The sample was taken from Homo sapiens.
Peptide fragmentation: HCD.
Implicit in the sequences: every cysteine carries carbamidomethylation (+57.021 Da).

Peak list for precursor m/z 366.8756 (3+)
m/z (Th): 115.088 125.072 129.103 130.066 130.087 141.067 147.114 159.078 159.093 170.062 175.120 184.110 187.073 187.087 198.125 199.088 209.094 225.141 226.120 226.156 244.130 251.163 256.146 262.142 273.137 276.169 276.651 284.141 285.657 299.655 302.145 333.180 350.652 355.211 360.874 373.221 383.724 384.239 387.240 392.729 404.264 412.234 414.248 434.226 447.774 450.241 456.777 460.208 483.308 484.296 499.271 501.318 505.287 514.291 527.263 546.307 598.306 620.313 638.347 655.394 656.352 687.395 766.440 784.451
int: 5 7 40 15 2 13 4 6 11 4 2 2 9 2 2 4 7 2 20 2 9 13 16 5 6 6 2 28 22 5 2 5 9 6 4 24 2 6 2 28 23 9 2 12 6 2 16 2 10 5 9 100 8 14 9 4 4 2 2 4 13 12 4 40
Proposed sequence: ADKPWPTRK
Chance of being right: 0.99
Mods: none; Calculated mass: 1097.5982 Da; Matched intensity: 67%; Residues whose order the peaks leave open: T7-R8
Ions assigned: 129.103 = y1-H2O+, 130.087 = y1-NH3+, 147.114 = y1+, 159.078 = a2+, 159.093 = imm. W, 187.073 = b2+, 226.156 = internal KP, 244.130 = internal DK, 251.163 = y4++, 256.146 = internal PW-CO, 284.141 = internal PW, 299.655 = b5++, 355.211 = internal PTR, 360.874 = prec-H2O+++, 383.724 = y6-H2O++, 387.240 = y3-NH3+, 392.729 = y6++, 404.264 = y3+, 412.234 = internal KPW, 447.774 = y7-H2O++, 456.777 = y7++, 483.308 = y4-H2O+, 484.296 = y4-NH3+, 501.318 = y4+, 505.287 = y8-H2O++, 514.291 = y8++, 527.263 = internal DKPW, 598.306 = b5+, 638.347 = internal PWPTR, 687.395 = y5+, 766.440 = y6-H2O+, 784.451 = y6+